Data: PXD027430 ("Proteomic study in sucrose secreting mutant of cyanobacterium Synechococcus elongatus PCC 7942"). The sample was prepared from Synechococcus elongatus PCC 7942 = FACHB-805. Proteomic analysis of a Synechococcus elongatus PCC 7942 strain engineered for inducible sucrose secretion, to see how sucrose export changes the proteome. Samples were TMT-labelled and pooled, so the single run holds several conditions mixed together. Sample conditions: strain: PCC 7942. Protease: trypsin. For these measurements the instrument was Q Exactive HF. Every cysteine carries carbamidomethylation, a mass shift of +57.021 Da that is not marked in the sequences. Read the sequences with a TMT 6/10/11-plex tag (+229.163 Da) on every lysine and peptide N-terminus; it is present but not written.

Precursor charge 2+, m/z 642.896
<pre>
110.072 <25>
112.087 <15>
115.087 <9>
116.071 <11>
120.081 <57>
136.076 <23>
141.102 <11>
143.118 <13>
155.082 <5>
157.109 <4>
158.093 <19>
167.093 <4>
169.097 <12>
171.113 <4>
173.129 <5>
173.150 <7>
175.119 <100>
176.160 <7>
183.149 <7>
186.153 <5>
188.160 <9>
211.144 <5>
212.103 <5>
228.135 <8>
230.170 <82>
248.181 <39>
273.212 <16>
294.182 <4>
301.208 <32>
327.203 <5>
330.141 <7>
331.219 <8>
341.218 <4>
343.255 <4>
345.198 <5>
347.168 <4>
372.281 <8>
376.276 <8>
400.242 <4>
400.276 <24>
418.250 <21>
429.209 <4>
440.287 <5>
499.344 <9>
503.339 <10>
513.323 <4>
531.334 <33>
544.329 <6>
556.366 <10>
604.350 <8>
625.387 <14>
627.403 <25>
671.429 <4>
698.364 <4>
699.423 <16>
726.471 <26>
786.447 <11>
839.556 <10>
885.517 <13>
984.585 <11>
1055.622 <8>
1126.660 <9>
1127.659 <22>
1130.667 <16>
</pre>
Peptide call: AVVGAVLVGDR
Confidence in the match: 0.99
Modifications: only the fixed ones; Calculated monoisotopic mass: 1283.7764 Da; Explained intensity: 48%; Bonds covered: 9 of 10; Neutral mass: 1283.777 Da
Fragment ions:
* 175.12 = y1
* 230.17 = intact tag
* 301.21 = b1
* 726.47 = b6
* 627.40 = b5
* 400.28 = b2
* 158.09 = y1-NH3
* 273.21 = a1
* 112.09 = imm R-NH3
* 885.52 = y9
* 984.59 = y10
* 786.45 = y8
* 839.56 = b7
* 556.37 = b4
* 499.34 = b3
* 372.28 = a2
* 228.14 = internal VGA
* 330.14 = y3-NH3
* 327.20 = internal VVGA
* 157.11 = y1-H2O
* 429.21 = y4-NH3
* 347.17 = y3
* 341.22 = internal GAVL